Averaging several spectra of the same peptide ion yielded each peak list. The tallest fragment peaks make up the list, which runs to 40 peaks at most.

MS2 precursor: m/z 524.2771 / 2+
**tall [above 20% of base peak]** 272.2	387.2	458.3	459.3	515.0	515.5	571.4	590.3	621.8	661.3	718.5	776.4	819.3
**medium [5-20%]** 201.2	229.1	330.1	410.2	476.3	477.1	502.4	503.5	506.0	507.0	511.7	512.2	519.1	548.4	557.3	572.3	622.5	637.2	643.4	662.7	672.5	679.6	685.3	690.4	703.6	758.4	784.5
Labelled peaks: 272.2 is y2; 387.2 is y3; 458.3 is y4; 571.4 is y5; 718.5 is y6; 819.3 is y7; 410.2 is y7^2+; 229.1 is b2; 330.1 is b3; 590.3 is b5; 661.3 is b6; 776.4 is b7; 643.4 is b6-18; 758.4 is b7-18; 201.2 is a2; 515.0 is precursor-18^2+
Peptide: DITFLADPR
Match confidence: 99%
Mods: none
Explained intensity: 64%

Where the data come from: The sample was sourced from Schizosaccharomyces pombe. MS/MS fragmentation: CID. The fragment scans are low resolution (about ±0.5 m/z).